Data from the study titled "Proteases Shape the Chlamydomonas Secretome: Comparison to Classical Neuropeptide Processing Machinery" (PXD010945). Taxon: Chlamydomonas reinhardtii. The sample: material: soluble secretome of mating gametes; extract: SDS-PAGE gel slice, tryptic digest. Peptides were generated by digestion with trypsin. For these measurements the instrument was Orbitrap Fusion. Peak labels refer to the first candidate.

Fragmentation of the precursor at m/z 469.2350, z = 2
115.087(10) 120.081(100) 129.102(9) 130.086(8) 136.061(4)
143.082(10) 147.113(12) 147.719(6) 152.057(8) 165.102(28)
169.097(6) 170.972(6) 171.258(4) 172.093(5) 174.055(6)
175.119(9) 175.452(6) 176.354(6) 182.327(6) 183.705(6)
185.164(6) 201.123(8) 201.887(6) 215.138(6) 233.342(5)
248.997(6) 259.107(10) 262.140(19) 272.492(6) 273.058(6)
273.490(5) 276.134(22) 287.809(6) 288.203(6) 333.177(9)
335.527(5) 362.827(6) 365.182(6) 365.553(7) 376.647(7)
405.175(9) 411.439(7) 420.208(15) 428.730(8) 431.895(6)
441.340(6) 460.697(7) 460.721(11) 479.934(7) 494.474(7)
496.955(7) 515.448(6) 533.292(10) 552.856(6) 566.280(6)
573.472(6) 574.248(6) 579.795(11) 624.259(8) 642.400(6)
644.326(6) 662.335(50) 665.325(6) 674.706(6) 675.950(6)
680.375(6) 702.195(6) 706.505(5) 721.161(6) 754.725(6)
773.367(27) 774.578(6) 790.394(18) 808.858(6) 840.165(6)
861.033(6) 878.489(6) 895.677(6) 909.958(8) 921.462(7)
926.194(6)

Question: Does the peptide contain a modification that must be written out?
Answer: No.

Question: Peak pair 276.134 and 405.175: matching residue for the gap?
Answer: Observed 129.041, residue mass 129.043, matched to glutamate (E).

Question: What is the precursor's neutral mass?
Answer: First m/z − 1.00728, then × 2: 936.455 Da.

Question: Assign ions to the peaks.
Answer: Imm-F 120.081 | y_1-H2O 129.102 | y_1-NH3 130.086 | y_1 147.113 | int. LS 201.123 | b_2-NH3 259.107 | y_2 262.140 | b_2 276.134 | y_3 333.177 | b_3 405.175 | y_4 420.208 | precursor-NH3(2+) 460.721 | y_5 533.292 | y_6-H2O 644.326 | y_6 662.335 | y_7-NH3 773.367 | y_7 790.394

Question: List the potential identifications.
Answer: FQELSADK
Certainty: secure, 99%

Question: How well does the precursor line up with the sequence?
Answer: The m/z should be 469.2349 in theory, so the error is +0.2 ppm.

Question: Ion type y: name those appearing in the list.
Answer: y1, y2, y3, y4, y5, y6 and y7.

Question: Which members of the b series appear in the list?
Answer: b2 and b3.